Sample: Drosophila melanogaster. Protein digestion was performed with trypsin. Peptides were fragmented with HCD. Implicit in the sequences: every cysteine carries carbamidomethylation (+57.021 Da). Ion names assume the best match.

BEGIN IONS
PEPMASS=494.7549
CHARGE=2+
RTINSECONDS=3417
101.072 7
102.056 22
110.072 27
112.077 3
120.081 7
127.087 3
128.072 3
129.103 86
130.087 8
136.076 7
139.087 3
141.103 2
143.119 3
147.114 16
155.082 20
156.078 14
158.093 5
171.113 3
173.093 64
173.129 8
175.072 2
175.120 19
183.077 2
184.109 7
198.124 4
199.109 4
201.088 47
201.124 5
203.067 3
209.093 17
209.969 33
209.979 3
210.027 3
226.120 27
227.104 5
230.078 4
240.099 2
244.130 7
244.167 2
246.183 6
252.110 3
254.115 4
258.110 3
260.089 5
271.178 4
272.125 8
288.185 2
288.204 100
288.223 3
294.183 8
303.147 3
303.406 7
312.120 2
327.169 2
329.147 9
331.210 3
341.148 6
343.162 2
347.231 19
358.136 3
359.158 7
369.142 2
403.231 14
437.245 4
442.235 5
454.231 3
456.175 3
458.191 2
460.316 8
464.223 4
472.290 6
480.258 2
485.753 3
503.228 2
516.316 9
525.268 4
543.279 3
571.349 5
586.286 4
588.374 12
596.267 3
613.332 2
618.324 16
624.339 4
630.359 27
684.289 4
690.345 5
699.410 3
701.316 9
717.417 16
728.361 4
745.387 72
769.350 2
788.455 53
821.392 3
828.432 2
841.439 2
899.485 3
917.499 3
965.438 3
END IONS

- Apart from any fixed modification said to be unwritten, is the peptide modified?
  Negative.

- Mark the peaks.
  y1-NH3 158.09 | y1 175.12 | b2-H2O 226.12 | b2-NH3 227.10 | b2 244.13 | y2-NH3 271.18 | y2 288.20 | b3-H2O 341.15 | internal-DNL 343.16 | b3 359.16 | y3 403.23 | y7(2+) 437.25 | b4-NH3 456.18 | internal-DNLD 458.19 | parent-H2O(2+) 485.75 | y4 516.32 | b5 586.29 | y5-NH3 613.33 | y5 630.36 | b6-NH3 684.29 | b6 701.32 | y6-NH3 728.36 | y6 745.39

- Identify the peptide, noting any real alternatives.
  DKDNLDLR
Match confidence: strong
Likely interfering peptide: AEAEQITVK (2+, m/z 494.77): y1 147.11 | b2 201.09 | y2 246.18 | b3 272.13 | y3 347.23 | y4 460.32 | y5 588.37 | y6 717.42 | y7 788.46 | y8 917.50